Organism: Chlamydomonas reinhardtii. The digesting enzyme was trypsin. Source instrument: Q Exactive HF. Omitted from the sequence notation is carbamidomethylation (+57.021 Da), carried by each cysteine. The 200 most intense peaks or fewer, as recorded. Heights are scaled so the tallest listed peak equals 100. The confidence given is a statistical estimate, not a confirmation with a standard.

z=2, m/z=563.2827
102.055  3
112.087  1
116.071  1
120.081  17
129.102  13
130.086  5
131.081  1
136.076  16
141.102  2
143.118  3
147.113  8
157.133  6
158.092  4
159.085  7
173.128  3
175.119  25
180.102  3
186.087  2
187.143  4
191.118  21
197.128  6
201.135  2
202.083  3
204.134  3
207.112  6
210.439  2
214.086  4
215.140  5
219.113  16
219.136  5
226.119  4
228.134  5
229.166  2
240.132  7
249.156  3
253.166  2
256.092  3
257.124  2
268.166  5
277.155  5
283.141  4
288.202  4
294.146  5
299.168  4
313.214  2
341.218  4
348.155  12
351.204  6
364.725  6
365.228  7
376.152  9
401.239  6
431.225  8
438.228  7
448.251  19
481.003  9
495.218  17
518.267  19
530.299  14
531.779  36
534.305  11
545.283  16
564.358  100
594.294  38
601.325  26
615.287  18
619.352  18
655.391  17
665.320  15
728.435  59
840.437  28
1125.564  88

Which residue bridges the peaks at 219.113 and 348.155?
They sit 129.042 apart, and that matches glutamate (E) (residue mass 129.043).

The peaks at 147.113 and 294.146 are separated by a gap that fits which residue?
The gap is 147.033, which matches methionine (M) with oxidation, residue mass 147.035.

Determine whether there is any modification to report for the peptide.
The answer is yes: oxidation on M9.

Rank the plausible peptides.
#1 AFEIAVSNM[Oxidation]K, probability 99%

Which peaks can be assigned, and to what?
102.055 imm(E), 120.081 imm(F), 129.102 y1-H2O, 130.086 y1-NH3, 147.113 y1, 191.118 a2, 219.113 b2, 294.146 y2, 348.155 b3, 431.225 y4-CH4SO, 495.218 y4, 594.294 y5, 665.320 y6, 1125.564 p